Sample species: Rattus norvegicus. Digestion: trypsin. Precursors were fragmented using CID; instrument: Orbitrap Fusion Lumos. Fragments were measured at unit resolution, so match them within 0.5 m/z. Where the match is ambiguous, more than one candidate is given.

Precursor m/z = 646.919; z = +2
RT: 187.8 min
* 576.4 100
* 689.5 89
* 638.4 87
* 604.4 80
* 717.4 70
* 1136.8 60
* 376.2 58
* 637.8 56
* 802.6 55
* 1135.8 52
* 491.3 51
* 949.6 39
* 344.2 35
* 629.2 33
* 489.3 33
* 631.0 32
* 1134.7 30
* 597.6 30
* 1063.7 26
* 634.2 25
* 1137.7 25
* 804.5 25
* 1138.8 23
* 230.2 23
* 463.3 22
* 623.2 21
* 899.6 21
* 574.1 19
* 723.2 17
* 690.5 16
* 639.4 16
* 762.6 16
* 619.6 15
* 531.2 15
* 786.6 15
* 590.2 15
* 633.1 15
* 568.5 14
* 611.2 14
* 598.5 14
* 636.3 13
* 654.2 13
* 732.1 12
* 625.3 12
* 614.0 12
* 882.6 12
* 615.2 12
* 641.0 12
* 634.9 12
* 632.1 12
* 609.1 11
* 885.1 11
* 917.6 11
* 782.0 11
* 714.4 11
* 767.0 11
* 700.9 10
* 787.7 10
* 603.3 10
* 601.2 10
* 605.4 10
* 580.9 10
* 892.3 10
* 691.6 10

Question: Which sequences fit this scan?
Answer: [TMT6plex]-NFLLSLK[TMT6plex]
Probability: 99%

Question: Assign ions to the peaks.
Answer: 376.2: y1, 489.3: y2, 576.4: y3, 689.5: y4, 802.6: y5, 949.6: y6, 344.2: b1, 491.3: b2, 604.4: b3, 717.4: b4, 804.5: b5, 917.6: b6, 899.6: b6-H2O, 463.3: a2, 637.8: p-H2O 2+, 605.4: b3 13C, 690.5: y4 13C

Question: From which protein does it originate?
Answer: Kinectin 1 (Ktn1, A0A8I6A4W2), residues 288 to 294.

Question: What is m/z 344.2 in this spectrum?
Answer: The annotation at m/z 344.2 is b1, which stands for the first residue (N), charge 1+.

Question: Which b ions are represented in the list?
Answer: b1, b2, b3, b4, b5 and b6.

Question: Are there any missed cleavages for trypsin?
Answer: The peptide contains none.